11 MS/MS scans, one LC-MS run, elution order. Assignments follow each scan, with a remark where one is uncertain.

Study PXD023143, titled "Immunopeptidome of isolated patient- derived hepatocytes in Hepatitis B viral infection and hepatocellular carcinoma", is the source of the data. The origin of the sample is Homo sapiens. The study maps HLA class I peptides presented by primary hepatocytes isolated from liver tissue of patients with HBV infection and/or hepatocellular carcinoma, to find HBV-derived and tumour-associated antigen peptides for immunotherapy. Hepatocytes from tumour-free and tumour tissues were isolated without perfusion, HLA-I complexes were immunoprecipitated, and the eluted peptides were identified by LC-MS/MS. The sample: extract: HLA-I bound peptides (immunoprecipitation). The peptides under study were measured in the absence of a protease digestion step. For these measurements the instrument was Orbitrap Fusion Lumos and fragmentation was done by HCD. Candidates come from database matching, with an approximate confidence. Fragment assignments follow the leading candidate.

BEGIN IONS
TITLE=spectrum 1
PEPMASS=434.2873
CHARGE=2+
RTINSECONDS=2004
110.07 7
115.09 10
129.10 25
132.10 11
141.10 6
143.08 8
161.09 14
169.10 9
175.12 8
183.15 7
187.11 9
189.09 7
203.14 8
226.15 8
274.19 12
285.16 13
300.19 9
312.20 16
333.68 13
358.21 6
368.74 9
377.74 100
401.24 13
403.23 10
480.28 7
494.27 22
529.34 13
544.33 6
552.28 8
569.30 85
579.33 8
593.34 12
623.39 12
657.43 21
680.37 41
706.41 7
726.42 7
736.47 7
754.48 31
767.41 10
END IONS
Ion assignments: y1 132.10, y2 203.14, y4 401.24, y5 529.34, y6 657.43, y7 754.48, y7++ 377.74, b7 736.47, b7++ 368.74, b5-NH3++ 274.19, a2 183.15, internal PKKPTA 623.39
Putative peptide: LPKKPTAI
Confidence: 0.98
PTMs: none
Intensity explained: 38%
Taxon: Homo sapiens
Order not shown by the fragments: P5-T6

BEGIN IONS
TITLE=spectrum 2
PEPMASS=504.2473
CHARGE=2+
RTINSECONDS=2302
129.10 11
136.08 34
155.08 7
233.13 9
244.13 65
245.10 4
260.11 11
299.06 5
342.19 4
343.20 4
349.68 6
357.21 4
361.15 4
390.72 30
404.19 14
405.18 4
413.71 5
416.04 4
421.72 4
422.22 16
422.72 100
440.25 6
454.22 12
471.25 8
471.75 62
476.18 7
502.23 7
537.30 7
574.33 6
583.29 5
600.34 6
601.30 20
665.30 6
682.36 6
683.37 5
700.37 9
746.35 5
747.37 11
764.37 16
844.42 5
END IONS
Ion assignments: y3 244.13, y4 343.20, y6 600.34, y7 747.37, y8 844.42, y8++ 422.72, b5 665.30, b6 764.37, y7-CH4SO 683.37, y8-CH4SO++ 390.72, y8-H2O++ 413.71, b5-CH4SO 601.30, b6-CH4SO 700.37, b6-H2O 746.35, a2 233.13, internal PG 155.08, internal PM[Oxidation] 245.10, internal EKV 357.21, internal M[Oxidation]EK 405.18, internal PM[Oxidation]EK 502.23, imm Y 136.08
Putative peptide: YPM[Oxidation]EKVPGA
Confidence: 0.95
PTMs: oxidation on M3
Intensity explained: 64%
Taxon: Homo sapiens
Order not shown by the fragments: E4-K5, P7-A9

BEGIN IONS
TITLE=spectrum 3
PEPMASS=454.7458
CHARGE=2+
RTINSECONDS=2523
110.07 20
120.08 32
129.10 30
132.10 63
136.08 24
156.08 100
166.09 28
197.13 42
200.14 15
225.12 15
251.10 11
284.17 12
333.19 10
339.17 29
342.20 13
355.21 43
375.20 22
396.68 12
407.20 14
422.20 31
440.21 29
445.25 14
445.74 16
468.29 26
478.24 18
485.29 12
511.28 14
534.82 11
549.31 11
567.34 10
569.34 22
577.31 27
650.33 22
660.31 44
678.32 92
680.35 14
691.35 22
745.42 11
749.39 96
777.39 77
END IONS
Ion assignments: y1 132.10, y7 745.42, b2 251.10, b3 407.20, b6 678.32, b7 777.39, b6-H2O 660.31, a6 650.33, a7 749.39, precursor-H2O++ 445.74, imm Y 136.08
Putative peptide: YSRPSSVI
Confidence: 0.85
PTMs: none
Intensity explained: 41%
Taxon: Homo sapiens
Order not shown by the fragments: P4-S6

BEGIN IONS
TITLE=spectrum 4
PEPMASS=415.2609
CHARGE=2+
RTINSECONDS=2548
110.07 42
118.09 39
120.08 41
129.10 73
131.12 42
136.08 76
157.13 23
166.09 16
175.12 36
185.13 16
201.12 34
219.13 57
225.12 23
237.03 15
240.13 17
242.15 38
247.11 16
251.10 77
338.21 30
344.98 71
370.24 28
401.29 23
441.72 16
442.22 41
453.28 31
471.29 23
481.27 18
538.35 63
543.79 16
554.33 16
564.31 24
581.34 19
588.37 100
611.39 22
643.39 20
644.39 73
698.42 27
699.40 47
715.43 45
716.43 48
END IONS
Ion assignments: y1 118.09, y2 219.13, y6 588.37, y7 716.43, b2 242.15, b3 370.24, b6 611.39, y2-H2O 201.12, y7-H2O 698.42, y7-NH3 699.40, b2-NH3 225.12, b5-NH3 481.27
Putative peptide: LQKAGLTV
Confidence: 0.80
Alternatives: IQQKLTV (0.10)

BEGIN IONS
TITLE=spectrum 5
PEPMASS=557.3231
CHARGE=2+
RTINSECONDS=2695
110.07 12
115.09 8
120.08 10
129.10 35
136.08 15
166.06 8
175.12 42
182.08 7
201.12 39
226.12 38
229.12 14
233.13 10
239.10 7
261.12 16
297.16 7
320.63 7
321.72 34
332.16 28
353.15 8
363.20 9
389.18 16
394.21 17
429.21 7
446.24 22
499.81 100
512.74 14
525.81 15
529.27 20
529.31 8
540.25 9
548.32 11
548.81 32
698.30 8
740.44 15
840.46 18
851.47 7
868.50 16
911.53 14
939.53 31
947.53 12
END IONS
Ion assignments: y1 175.12, y5++ 321.72, y8++ 499.81, b2 229.12, b7 840.46, b8 939.53, y6-NH3 740.44, y7-NH3 868.50, a2 201.12, a8 911.53, precursor-H2O++ 548.32, precursor-NH3++ 548.81
Putative peptide: DLQDRVLVR
Confidence: 0.90
PTMs: none
Intensity explained: 49%
Taxon: Homo sapiens
Order not shown by the fragments: Q3-D4, R5-L7

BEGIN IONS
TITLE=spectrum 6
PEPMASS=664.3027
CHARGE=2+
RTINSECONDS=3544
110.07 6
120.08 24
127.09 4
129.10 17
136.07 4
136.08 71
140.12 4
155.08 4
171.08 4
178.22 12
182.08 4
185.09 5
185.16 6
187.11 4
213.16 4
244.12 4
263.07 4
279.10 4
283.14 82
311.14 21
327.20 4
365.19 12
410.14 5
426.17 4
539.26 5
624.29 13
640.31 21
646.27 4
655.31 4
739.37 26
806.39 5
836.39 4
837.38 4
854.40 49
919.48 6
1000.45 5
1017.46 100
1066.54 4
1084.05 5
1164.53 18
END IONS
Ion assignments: y1 182.08, y4 539.26, y5 640.31, y6 739.37, y7 854.40, y8 1017.46, y9 1164.53, b2 311.14, y7-H2O 836.39, y8-NH3 1000.45, a2 283.14, internal YD 279.10, internal FYD 426.17, imm F 120.08, imm Y 136.08
Putative peptide: YFYDVTRNSY
Confidence: 0.99
PTMs: none
Intensity explained: 75%
Taxon: Homo sapiens
Order not shown by the fragments: R7-S9

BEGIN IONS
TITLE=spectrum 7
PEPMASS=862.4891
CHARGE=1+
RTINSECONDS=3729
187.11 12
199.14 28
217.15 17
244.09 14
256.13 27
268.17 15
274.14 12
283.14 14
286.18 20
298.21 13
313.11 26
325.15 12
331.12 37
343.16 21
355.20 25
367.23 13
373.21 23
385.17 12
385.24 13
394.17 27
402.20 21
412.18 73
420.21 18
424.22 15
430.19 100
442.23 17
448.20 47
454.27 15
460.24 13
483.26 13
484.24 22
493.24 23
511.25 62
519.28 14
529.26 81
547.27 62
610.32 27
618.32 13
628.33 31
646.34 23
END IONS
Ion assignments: y2 217.15, b3 274.14, b5 460.24, b7 646.34, y2-H2O 199.14, y3-H2O 286.18, y4-H2O 385.24, b4-H2O 343.16, b5-H2O 442.23, b7-H2O 628.33
Putative peptide: SSVSVVSVV
Confidence: 0.70
Alternatives: SSVSVSVVV (0.15)

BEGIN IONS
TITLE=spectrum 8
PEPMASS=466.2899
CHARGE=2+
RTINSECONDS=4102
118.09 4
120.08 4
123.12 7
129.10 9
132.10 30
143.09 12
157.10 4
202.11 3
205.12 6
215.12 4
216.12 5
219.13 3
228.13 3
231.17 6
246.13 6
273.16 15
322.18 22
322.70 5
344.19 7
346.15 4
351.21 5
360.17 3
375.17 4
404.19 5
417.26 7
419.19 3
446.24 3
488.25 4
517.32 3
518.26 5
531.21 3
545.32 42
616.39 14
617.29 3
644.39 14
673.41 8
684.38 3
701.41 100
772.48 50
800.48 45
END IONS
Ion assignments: y1 132.10, y2 231.17, b3 417.26, b4 545.32, b4++ 273.16, b5 644.39, b5++ 322.70, b6 701.41, b6++ 351.21, b7 800.48, b6-NH3 684.38, a4 517.32, a5 616.39, a6 673.41, a7 772.48, internal VG-CO 129.10, internal VG 157.10, internal QV 228.13, imm F 120.08
Putative peptide: RFIQVGVI
Confidence: 0.90
PTMs: none
Intensity explained: 76%
Taxon: Homo sapiens
Order not shown by the fragments: R1-I3

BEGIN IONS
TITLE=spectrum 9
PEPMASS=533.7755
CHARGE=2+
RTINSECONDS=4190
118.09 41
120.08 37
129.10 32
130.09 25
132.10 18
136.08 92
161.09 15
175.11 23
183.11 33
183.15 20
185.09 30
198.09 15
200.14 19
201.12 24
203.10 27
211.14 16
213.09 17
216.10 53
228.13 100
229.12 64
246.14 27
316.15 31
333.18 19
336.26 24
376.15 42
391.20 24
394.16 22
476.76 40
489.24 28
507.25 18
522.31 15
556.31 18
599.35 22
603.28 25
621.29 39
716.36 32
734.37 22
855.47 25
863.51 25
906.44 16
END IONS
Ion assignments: y1 118.09, y2 246.14, y3 333.18, b3 394.16, b4 507.25, b5 621.29, b6 734.37, y2-H2O 228.13, y2-NH3 229.12, y3-NH3 316.15, b2-H2O 213.09, b3-H2O 376.15, b4-H2O 489.24, b5-H2O 603.28, b6-H2O 716.36, a2 203.10, internal IS-H2O 183.11, internal SQ-H2O 198.09, internal IS 201.12, internal SQ 216.10, internal YLN 391.20, imm Y 136.08
Putative peptide: ETYLNISQV
Confidence: 0.99
PTMs: none
Intensity explained: 65%
Taxon: Homo sapiens
Order not shown by the fragments: E1-Y3

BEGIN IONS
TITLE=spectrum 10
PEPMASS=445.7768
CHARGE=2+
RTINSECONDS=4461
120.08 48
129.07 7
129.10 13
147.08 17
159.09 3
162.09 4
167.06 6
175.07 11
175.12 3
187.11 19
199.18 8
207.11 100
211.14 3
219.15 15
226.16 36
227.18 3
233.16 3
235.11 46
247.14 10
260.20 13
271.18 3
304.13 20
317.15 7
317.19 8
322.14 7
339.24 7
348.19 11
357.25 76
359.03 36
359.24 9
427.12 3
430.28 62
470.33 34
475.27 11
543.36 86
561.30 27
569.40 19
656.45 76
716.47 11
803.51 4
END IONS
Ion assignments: y3 359.24, y4 430.28, y5 543.36, y6 656.45, y7 803.51, b2 235.11, b3 348.19, y2-NH3 271.18, a2 207.11, internal LL-CO 199.18, internal LL 227.18, imm F 120.08
Putative peptide: SFLLAARI
Confidence: 0.50
Alternatives: YAILAARI (0.45)

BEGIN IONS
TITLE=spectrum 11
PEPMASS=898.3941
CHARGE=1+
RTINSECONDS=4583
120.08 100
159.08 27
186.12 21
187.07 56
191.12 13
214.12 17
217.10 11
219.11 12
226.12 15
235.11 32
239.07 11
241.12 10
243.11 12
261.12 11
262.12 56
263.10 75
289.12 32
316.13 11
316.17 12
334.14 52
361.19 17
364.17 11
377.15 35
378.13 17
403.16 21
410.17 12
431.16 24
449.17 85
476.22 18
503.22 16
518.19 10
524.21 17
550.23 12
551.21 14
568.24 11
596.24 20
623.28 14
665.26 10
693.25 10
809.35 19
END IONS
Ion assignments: b2 187.07, b3 334.14, b4 449.17, b5 596.24, b7 809.35, b4-H2O 431.16, b6-NH3 693.25, a2 159.08, a5 568.24, internal NV-CO 186.12, internal AF-CO 191.12, internal NV 214.12, internal AF 219.11, internal FD-CO 235.11, internal FN 262.12, internal FD 263.10, internal FNV 361.19, internal DFN 377.15, internal FDF 410.17, internal DFNV 476.22, internal FDFN 524.21, imm F 120.08
Putative peptide: DAFDFNVA
Confidence: 0.90
PTMs: none
Intensity explained: 74%
Taxon: Homo sapiens
Order not shown by the fragments: D1-A2, N6-V7